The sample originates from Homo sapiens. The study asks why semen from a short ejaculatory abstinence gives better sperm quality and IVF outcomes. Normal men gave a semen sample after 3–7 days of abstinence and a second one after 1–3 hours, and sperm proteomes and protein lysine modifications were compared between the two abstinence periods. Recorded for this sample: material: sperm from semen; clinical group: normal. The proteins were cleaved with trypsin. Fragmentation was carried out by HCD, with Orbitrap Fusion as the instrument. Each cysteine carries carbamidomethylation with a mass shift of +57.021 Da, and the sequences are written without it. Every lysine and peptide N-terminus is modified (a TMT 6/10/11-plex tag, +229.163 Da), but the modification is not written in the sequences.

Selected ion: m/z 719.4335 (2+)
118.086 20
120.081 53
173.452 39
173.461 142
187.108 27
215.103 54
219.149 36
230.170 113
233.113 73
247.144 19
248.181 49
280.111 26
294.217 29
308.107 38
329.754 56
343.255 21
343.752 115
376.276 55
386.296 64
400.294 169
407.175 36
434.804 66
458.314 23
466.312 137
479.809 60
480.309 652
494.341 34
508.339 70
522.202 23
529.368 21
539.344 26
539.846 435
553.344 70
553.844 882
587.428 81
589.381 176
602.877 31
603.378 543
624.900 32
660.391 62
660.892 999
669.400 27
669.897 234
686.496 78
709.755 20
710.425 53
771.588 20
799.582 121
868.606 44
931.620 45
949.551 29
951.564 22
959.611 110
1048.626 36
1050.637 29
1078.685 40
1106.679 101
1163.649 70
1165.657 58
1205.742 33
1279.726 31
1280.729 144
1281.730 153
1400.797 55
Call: KVICFVDV
Chance of being right: 0.99
Runners-up: none
Modifications: only the fixed ones
Monoisotopic mass: 1436.8467 Da
Share of listed intensity explained: 59%
Protein: A-kinase anchor protein 4 (AKAP4, Q5JQC9)
Location: 40-47
Taxon: Homo sapiens
Measured neutral mass: 1436.852 Da
Cleavage: one end was not made by the enzyme
Stretches of unproven order: none
Labelled peaks:
- 660.892: b7^2
- 553.844: b5^2
- 480.309: b4^2
- 603.378: b6^2
- 799.582: b3
- 230.170: cleaved tag
- 959.611: b4
- 1106.679: b5
- 587.428: b1
- 686.496: b2
- 233.113: y2
- 215.103: y2-18
- 710.425: prec-18^2
- 120.081: imm. F
- 931.620: a4
- 1078.685: a5
- 308.107: int CF
- 407.175: int CFV
- 219.149: int FV-28
- 1205.742: b6
- 280.111: int CF-28
- 522.202: int CFVD
- 118.086: y1
- 771.588: a3
- 247.144: int FV